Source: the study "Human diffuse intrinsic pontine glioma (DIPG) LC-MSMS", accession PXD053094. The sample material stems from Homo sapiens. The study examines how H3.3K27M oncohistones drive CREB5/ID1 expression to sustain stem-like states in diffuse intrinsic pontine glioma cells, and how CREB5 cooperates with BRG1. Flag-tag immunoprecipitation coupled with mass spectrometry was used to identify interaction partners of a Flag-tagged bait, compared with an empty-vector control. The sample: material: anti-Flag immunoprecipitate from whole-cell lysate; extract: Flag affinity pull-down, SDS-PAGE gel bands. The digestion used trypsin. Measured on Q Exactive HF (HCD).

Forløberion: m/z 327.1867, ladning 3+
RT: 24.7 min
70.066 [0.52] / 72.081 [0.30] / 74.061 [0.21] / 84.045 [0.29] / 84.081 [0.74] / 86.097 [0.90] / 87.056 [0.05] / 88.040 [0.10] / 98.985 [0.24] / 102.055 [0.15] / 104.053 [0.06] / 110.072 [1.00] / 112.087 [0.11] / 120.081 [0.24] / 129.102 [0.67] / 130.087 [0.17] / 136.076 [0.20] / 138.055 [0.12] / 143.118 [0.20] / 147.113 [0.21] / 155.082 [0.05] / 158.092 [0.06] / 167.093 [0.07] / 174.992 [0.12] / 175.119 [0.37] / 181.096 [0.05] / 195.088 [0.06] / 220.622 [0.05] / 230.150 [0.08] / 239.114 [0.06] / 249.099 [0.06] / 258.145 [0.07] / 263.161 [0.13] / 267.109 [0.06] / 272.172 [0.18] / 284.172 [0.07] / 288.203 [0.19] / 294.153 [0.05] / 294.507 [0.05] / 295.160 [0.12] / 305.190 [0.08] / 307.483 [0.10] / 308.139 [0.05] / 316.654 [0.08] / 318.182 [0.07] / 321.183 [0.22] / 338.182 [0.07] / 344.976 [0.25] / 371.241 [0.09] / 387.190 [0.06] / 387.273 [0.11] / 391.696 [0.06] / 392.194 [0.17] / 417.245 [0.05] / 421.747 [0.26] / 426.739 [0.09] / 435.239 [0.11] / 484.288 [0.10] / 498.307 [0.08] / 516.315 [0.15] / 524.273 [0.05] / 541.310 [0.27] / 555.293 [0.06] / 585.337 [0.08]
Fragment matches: y1 at 175.119; y2 at 288.203; y3 at 417.245; y5 at 585.337; y7++ at 421.747; b2 at 239.114; y1-NH3 at 158.092; parent-H2O+++ at 321.183; imm. P at 70.066; imm. T at 74.061; imm. E-H2O at 84.045; imm. L/I at 86.097; imm. E at 102.055; imm. H at 110.072; imm. R-NH3 at 112.087
Peptide: HTRPAELR 99%
Elemental formula: C41H70N16O12 | Intensity explained: 40% | Bond coverage: 6 of 7 | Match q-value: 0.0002 | From protein: Calmodulin-regulated spectrin-associated protein 3 (CAMSAP3, Q9P1Y5) | Taxon: Homo sapiens | Precursor neutral mass: 978.538 Da | Order not fixed by the main ion series: P4-A5